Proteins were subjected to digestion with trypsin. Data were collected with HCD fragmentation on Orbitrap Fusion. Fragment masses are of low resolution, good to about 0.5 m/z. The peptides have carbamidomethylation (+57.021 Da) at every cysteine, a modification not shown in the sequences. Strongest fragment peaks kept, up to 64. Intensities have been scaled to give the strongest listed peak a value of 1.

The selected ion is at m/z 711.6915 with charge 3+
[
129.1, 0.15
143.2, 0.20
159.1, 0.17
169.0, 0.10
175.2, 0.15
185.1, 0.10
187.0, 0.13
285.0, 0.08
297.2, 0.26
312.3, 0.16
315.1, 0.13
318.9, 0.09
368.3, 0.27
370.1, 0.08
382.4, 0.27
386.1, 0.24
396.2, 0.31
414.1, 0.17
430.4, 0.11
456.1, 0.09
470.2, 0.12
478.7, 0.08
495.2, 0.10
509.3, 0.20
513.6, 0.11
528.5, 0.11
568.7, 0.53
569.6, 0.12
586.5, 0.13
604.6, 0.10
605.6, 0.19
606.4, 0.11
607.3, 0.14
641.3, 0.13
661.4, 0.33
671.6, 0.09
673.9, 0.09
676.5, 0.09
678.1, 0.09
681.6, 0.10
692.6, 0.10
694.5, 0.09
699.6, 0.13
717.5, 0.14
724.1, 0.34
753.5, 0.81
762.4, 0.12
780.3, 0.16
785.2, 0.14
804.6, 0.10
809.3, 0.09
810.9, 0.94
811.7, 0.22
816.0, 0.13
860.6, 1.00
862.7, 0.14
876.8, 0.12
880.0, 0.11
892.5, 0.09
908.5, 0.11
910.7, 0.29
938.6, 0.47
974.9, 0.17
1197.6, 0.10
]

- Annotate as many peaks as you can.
  175.2 (y1 +R), 382.4 (y6^2), 568.7 (y10^2), 661.4 (y12^2 +GE), 753.5 (y14^2 +AL), 810.9 (y15^2 +D), 860.6 (y16^2 +V), 607.3 (y17^3 +V), 938.6 (y18^2 +G), 187.0 (b2 +EG), 315.1 (b4 +AG), 414.1 (b5 +V), 528.5 (b12^2), 169.0 (b2-H2O), 297.2 (b4-H2O), 396.2 (b5-H2O), 495.2 (b6-H2O), 159.1 (a2)

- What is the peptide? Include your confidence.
  EGAGVVDALGEGVTDFRVGER (almost certain)